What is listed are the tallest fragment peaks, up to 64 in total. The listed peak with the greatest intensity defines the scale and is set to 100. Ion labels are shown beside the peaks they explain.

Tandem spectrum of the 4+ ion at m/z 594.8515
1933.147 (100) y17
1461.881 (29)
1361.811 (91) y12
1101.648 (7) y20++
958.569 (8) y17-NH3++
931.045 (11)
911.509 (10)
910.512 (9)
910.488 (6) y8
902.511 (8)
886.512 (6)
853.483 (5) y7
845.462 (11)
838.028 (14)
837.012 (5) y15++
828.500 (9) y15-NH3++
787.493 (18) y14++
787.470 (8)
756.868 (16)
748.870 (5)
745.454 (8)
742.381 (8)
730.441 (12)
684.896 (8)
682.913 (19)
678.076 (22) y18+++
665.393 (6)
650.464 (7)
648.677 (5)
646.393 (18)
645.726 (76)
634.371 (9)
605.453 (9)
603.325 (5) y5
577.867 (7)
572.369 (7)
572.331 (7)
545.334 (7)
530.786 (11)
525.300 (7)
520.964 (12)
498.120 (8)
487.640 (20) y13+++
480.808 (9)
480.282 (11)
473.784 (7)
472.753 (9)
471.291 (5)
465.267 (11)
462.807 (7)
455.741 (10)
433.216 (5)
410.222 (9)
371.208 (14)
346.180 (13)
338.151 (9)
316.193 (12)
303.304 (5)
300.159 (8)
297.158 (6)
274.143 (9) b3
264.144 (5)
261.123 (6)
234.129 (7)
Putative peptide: SSVAVPYVIVPLKIGLHEVEVK [99%]
Mods: none; Precursor mass error: -2.5 ppm; Species: Bos taurus; Order not fixed by the main ion series: P6-Y7, P11-I14, L16-H17, E18-K22

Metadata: The origin of the sample is Bos taurus. Proteolysis: trypsin. What were the spectra measured on? timsTOF Pro.